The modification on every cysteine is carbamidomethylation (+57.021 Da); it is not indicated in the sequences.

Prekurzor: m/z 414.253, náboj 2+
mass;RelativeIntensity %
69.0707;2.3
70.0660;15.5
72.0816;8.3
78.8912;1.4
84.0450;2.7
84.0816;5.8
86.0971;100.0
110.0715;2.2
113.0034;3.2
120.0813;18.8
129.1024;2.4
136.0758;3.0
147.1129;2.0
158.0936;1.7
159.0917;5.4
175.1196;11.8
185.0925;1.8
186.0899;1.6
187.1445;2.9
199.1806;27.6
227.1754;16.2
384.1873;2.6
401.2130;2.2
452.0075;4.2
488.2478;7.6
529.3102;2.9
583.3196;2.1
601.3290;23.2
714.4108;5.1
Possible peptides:
- ILLSPER [very high, 99%]
Mods: none; Chemical formula: C37H66N10O11; Monoisotopic mass: 826.4913 Da; Intensity explained: 77%; Bond coverage: 5 of 6; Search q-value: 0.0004; Source protein: DNA-directed RNA polymerase II subunit RPB1 (POLR2A, P24928)
Peak identities:
175.1196  y1
401.2130  y3
488.2478  y4
601.3290  y5
714.4108  y6
227.1754  b2
158.0936  y1-NH3
384.1873  y3-NH3
583.3196  y5-H2O
199.1806  a2
185.0925  internal SP
70.0660  imm P
84.0450  imm E-H2O
86.0971  imm L/I

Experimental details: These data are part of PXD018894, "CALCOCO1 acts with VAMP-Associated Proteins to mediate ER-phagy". Sample: Homo sapiens. Recorded for this sample: strain: Flp-In T-REx HEK293; material: cell lysate; genotype: stable expression of EGFP-CALCOCO1; treatment: bait: EGFP-CALCOCO1; extract: GFP immunoprecipitate. The digesting enzyme was trypsin. Data were collected with HCD fragmentation on Q Exactive.